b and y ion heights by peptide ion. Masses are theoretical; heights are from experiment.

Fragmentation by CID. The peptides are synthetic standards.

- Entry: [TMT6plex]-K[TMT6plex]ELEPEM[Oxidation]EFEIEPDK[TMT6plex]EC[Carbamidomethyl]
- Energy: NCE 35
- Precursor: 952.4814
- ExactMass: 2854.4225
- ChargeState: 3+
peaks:
358.739: 32 [b2^2]
439.218: 63 [y5^2]
479.802: 143 [b4^2]
503.739: 16 [y6^2]
528.329: 16 [b5^2]
587.428: 32 [b1]
592.850: 95 [b6^2]
665.349: 222 [y3]
666.368: 111 [b7^2]
698.337: 143 [y9^2]
716.471: 63 [b2]
730.889: 254 [b8^2]
762.858: 32 [y10^2]
780.376: 63 [y4]
804.423: 317 [b9^2]
829.555: 111 [b3]
868.945: 540 [b10^2]
877.429: 1000 [y5]
900.897: 32 [y12^2]
925.487: 397 [b11^2]
958.597: 397 [b4]
990.008: 603 [b12^2]
1006.471: 317 [y6]
1038.534: 16 [b13^2]
1096.048: 111 [b14^2]
1119.555: 254 [y7]
1184.693: 48 [b6]
1248.598: 111 [y8]
1331.728: 16 [b7]
1339.198: 16 [b16^2]
1395.666: 63 [y9]
1460.771: 16 [b8]
1524.709: 16 [y10]
1897.840: 16 [y13]
END

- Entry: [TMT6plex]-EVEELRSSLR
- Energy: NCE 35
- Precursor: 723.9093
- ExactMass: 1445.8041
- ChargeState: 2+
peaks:
288.203: 30 [y2]
359.213: 330 [b1]
366.230: 30 [y6^2]
375.235: 80 [y3]
430.751: 30 [y7^2]
458.281: 180 [b2]
462.267: 220 [y4]
493.279: 120 [b6^2]
495.272: 40 [y8^2]
536.795: 30 [b7^2]
544.807: 580 [y9^2]
580.311: 110 [b8^2]
587.324: 490 [b3]
618.368: 90 [y5]
636.854: 500 [b9^2]
716.366: 1000 [b4]
731.452: 130 [y6]
829.450: 150 [b5]
860.495: 250 [y7]
985.552: 230 [b6]
989.537: 90 [y8]
1072.584: 150 [b7]
1088.606: 190 [y9]
1159.616: 70 [b8]
1272.700: 310 [b9]
END

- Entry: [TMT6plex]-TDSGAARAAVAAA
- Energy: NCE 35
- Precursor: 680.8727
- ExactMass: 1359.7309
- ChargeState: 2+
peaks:
331.218: 90 [b1]
402.235: 10 [y5]
444.740: 190 [b7^2]
446.245: 780 [b2]
458.254: 50 [y11^2]
473.272: 40 [y6]
480.259: 50 [b8^2]
515.778: 220 [b9^2]
533.277: 60 [b3]
565.312: 460 [b10^2]
590.298: 40 [b4]
600.830: 890 [b11^2]
629.373: 40 [y7]
636.349: 880 [b12^2]
661.335: 130 [b5]
700.410: 40 [y8]
732.373: 80 [b6]
771.447: 30 [y9]
828.469: 100 [y10]
888.474: 30 [b7]
915.501: 1000 [y11]
1030.548: 180 [b9]
1129.616: 30 [b10]
1200.653: 20 [b11]
END

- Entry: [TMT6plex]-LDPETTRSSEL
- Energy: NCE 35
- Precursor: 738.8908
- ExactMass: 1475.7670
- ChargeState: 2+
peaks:
343.254: 70 [b1]
458.281: 810 [b2]
521.790: 40 [b7^2]
565.306: 50 [b8^2]
591.310: 20 [y5]
608.822: 50 [b9^2]
673.344: 250 [b10^2]
684.377: 80 [b4]
692.357: 10 [y6]
785.424: 20 [b5]
793.405: 80 [y7]
886.472: 20 [b6]
1019.500: 1000 [y9]
1134.527: 50 [y10]
END